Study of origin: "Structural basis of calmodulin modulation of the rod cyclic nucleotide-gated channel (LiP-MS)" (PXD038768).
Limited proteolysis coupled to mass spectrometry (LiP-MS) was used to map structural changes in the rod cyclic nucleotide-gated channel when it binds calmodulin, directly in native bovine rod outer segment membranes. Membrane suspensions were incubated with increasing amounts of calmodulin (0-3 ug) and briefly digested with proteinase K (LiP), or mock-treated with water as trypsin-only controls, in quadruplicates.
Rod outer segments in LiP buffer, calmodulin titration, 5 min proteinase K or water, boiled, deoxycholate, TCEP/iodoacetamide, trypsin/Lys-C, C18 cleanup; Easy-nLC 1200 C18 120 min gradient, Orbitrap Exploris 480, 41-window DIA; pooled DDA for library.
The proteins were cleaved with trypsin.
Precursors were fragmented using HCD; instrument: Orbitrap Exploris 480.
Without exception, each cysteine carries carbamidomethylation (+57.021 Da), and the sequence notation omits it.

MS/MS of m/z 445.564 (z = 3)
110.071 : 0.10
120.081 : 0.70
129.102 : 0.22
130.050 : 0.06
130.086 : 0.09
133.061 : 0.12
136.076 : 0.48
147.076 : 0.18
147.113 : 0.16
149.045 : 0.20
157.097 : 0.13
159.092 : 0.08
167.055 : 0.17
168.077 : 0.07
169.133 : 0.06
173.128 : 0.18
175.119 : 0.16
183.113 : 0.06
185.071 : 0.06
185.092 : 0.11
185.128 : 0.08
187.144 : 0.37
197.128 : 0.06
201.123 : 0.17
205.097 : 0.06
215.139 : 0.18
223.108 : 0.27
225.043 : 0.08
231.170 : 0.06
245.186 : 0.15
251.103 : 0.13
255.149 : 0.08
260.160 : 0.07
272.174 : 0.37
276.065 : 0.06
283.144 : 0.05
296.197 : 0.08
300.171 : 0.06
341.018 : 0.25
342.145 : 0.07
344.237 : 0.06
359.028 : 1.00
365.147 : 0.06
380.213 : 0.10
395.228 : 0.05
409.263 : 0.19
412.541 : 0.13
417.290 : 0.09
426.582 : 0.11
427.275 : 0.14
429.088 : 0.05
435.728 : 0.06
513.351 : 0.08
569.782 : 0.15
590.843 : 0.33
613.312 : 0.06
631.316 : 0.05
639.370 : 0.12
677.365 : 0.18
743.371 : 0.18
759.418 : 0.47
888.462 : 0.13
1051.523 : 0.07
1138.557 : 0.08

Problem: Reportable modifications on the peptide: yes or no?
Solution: No, none to report.

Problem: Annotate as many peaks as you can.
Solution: 136.076 Imm-Y, 759.418 y6, 129.102 y1-H2O, 147.113 y1, 569.782 y9 2+, 412.541 y10 3+, 888.462 y7, 380.213 y6 2+, 130.086 y1-NH3, 1138.557 y9, 1051.523 y8, 197.128 b2, 169.133 a2, 435.728 y7-H2O 2+

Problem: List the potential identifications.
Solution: VPSYEPLRMDK
How sure: 99%